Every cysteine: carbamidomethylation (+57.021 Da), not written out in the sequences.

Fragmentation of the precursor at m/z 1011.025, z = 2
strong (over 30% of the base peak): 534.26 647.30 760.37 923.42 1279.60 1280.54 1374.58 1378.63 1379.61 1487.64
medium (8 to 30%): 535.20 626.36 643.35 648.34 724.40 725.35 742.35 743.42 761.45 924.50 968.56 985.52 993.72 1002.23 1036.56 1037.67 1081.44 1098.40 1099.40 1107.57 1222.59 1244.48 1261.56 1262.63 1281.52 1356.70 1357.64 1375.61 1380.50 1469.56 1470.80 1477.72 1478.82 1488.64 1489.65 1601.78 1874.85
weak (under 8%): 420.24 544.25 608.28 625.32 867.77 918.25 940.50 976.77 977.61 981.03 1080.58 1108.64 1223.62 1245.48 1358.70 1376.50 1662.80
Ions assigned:
* 420.24 = y3
* 534.26 = y4
* 647.30 = y5
* 760.37 = y6
* 923.42 = y7
* 1036.56 = y8
* 1107.57 = y9
* 1222.59 = y10
* 1279.60 = y11
* 1378.63 = y12
* 1477.72 = y13
* 1662.80 = y15
* 918.25 = y17^2
* 544.25 = b6
* 643.35 = b7
* 742.35 = b8
* 985.52 = b11
* 1098.40 = b12
* 1261.56 = b13
* 1374.58 = b14
* 1487.64 = b15
* 1601.78 = b16
* 1874.85 = b18
* 625.32 = b7-18
* 724.40 = b8-18
* 725.35 = b8-17
* 1080.58 = b12-18
* 1081.44 = b12-17
* 1244.48 = b13-17
* 1356.70 = b14-18
* 1357.64 = b14-17
* 1002.23 = prec-18^2
* 535.20 = y4 iso1
* 648.34 = y5 iso1
* 743.42 = b8 iso1
* 761.45 = y6 iso1
* 924.50 = y7 iso1
* 1037.67 = y8 iso1
* 1099.40 = b12 iso1
* 1108.64 = y9 iso1
* 1223.62 = y10 iso1
* 1245.48 = b13-17 iso1
* 1280.54 = y11 iso1
* 1358.70 = b14-17 iso1
* 1375.61 = b14 iso1
* 1379.61 = y12 iso1
* 1478.82 = y13 iso1
* 1488.64 = b15 iso1
Ranking:
#1 DATANAVVGDALYIINCIK	very high
Mods: only the fixed ones | Elemental formula: C88H145N23O29S | Theoretical neutral mass: 2020.0299 Da | Matched intensity: 87% | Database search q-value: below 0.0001 | Order not fixed by the main ion series: D1-A2, T3-A4, N5-A6, C17-I18

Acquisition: Taxon: Eubacterium limosum. Recorded for this sample: strain: ATCC 8486; genome: CP019962.1; material: cells; treatment: gamma-butyrobetaine as growth substrate; dose: 50 mM; medium: defined anaerobic low salt medium. Peptides were produced with trypsin as the protease. The mass spectrometer used for acquisition was Orbitrap Fusion. Low-resolution MS/MS; allow 0.5 m/z on fragment masses.